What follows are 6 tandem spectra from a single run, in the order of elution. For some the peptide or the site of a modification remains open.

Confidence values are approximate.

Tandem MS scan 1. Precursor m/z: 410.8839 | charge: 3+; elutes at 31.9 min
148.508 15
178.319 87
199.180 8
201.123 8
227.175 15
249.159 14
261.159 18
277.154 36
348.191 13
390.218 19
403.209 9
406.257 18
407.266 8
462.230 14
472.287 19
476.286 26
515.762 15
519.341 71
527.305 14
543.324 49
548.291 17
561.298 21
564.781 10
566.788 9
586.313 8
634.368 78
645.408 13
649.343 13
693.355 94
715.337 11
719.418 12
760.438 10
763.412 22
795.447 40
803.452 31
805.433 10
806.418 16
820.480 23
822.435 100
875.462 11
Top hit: VTWIKDDEPK, probability 55%
Fragment annotation:
148.508 15 n/a
178.319 87 n/a
199.180 8 n/a
201.123 8 b(2)
227.175 15 n/a
249.159 14 n/a
261.159 18 n/a
277.154 36 n/a
348.191 13 n/a
390.218 19 n/a
403.209 9 n/a
406.257 18 n/a
407.266 8 n/a
462.230 14 n/a
472.287 19 n/a
476.286 26 n/a
515.762 15 y(8)^2+
519.341 71 n/a
527.305 14 n/a
543.324 49 n/a
548.291 17 n/a
561.298 21 n/a
564.781 10 n/a
566.788 9 n/a
586.313 8 n/a
634.368 78 n/a
645.408 13 c(5)
649.343 13 n/a
693.355 94 n/a
715.337 11 z(6)
719.418 12 n/a
760.438 10 c(6)
763.412 22 n/a
795.447 40 n/a
803.452 31 n/a
805.433 10 n/a
806.418 16 n/a
820.480 23 n/a
822.435 100 n/a
875.462 11 c(7)

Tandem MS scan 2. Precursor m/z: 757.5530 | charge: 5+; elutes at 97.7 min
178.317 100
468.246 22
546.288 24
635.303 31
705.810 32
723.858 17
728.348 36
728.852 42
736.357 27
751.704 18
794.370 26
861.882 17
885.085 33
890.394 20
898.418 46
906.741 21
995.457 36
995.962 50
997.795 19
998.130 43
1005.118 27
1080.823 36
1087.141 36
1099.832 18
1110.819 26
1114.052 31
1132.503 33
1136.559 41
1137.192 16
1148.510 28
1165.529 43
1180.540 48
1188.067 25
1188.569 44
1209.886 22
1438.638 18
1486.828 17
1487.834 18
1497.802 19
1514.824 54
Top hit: TAGELGM[Oxidation]TNSHFMNPTGLPNPEHYSSAHDMAILAR, probability 90%
Fragment annotation:
178.317 100 n/a
468.246 22 n/a
546.288 24 c(6)
635.303 31 n/a
705.810 32 c(13)^2+
723.858 17 n/a
728.348 36 z(13)^2+
728.852 42 z(13)^2+ 13C
736.357 27 y(13)^2+
751.704 18 n/a
794.370 26 c(8)
861.882 17 c(16)^2+
885.085 33 z(24)^3+
890.394 20 c(17)^2+
898.418 46 z(16)^2+
906.741 21 n/a
995.457 36 n/a
995.962 50 n/a
997.795 19 z(27)^3+
998.130 43 z(27)^3+ 13C
1005.118 27 n/a
1080.823 36 n/a
1087.141 36 n/a
1099.832 18 n/a
1110.819 26 n/a
1114.052 31 n/a
1132.503 33 c(11)
1136.559 41 n/a
1137.192 16 z(31)^3+
1148.510 28 b(22)-NH3^2+
1165.529 43 c(22)^2+
1180.540 48 n/a
1188.067 25 z(22)^2+
1188.569 44 z(22)^2+ 13C
1209.886 22 n/a
1438.638 18 n/a
1486.828 17 n/a
1487.834 18 n/a
1497.802 19 n/a
1514.824 54 n/a

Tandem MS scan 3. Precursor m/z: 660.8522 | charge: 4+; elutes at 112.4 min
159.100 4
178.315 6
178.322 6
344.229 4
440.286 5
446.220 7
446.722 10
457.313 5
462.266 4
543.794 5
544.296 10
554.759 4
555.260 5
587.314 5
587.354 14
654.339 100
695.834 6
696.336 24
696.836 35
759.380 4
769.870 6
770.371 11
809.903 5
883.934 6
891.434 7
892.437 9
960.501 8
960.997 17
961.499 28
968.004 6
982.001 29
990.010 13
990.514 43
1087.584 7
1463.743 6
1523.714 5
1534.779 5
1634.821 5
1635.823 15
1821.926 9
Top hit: no confident match

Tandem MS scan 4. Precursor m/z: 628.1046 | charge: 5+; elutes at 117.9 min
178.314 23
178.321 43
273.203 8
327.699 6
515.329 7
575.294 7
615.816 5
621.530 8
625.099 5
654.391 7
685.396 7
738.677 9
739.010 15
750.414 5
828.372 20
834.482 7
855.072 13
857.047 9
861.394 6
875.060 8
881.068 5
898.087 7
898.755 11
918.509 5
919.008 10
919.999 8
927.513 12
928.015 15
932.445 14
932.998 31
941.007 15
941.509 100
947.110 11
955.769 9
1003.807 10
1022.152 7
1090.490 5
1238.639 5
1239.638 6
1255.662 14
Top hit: VREIGVYC[Carbamidomethyl]ELHPFDMDEDAIREFAPK, probability 55%
Fragment annotation:
178.314 23 n/a
178.321 43 n/a
273.203 8 c(2)
327.699 6 b(6)^2+
515.329 7 c(4)
575.294 7 z(5)
615.816 5 n/a
621.530 8 n/a
625.099 5 n/a
654.391 7 b(6)
685.396 7 n/a
738.677 9 n/a
739.010 15 n/a
750.414 5 n/a
828.372 20 y(20)^3+
834.482 7 c(7)
855.072 13 c(21)^3+
857.047 9 n/a
861.394 6 y(21)^3+
875.060 8 z(22)^3+
881.068 5 n/a
898.087 7 c(22)^3+
898.755 11 n/a
918.509 5 n/a
919.008 10 n/a
919.999 8 n/a
927.513 12 n/a
928.015 15 n/a
932.445 14 c(15)^2+
932.998 31 n/a
941.007 15 n/a
941.509 100 n/a
947.110 11 c(23)^3+
955.769 9 z(24)^3+
1003.807 10 n/a
1022.152 7 n/a
1090.490 5 n/a
1238.639 5 n/a
1239.638 6 n/a
1255.662 14 n/a

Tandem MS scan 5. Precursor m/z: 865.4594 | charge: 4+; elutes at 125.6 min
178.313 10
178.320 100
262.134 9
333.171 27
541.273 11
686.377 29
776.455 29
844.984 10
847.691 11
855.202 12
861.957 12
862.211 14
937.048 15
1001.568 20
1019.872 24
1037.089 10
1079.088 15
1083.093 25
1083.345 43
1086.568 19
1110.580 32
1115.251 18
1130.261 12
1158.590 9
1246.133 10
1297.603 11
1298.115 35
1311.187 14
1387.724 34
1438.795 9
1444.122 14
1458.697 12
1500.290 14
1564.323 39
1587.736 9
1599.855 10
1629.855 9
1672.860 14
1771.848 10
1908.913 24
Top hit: VSAEHGIQTFADNAEAIHGVDVIVLAVKPQAMK, probability 90%
Fragment annotation:
178.313 10 n/a
178.320 100 n/a
262.134 9 z(2)
333.171 27 z(3)
541.273 11 c(5)
686.377 29 z(6)
776.455 29 z(15)^2+
844.984 10 z(16)^2+
847.691 11 n/a
855.202 12 n/a
861.957 12 n/a
862.211 14 n/a
937.048 15 z(18)^2+
1001.568 20 z(19)^2+
1019.872 24 n/a
1037.089 10 z(20)^2+
1079.088 15 n/a
1083.093 25 n/a
1083.345 43 n/a
1086.568 19 n/a
1110.580 32 c(32)^3+
1115.251 18 z(32)^3+
1130.261 12 n/a
1158.590 9 c(11)
1246.133 10 c(24)^2+
1297.603 11 n/a
1298.115 35 n/a
1311.187 14 z(25)^2+
1387.724 34 c(27)^2+
1438.795 9 n/a
1444.122 14 n/a
1458.697 12 c(14)
1500.290 14 c(29)^2+
1564.323 39 c(30)^2+
1587.736 9 c(15)
1599.855 10 c(31)^2+
1629.855 9 n/a
1672.860 14 n/a
1771.848 10 c(17)
1908.913 24 c(18)

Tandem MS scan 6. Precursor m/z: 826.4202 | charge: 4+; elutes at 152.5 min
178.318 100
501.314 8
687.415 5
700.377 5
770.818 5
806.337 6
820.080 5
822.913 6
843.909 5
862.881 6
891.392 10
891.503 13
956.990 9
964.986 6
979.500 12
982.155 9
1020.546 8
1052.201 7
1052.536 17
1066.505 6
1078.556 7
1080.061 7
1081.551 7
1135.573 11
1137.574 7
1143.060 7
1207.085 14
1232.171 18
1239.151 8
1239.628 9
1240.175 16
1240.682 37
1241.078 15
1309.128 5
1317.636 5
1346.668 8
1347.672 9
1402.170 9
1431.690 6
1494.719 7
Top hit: not identified

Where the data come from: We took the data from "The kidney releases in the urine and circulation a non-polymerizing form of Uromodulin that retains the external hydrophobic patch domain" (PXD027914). Recorded for this sample: organism: Homo sapiens; method: Orbitrap Fusion Lumos, trypsin digest, EThcD. Proteins were proteolysed with trypsin. The technique used to fragment the peptides was EThcD.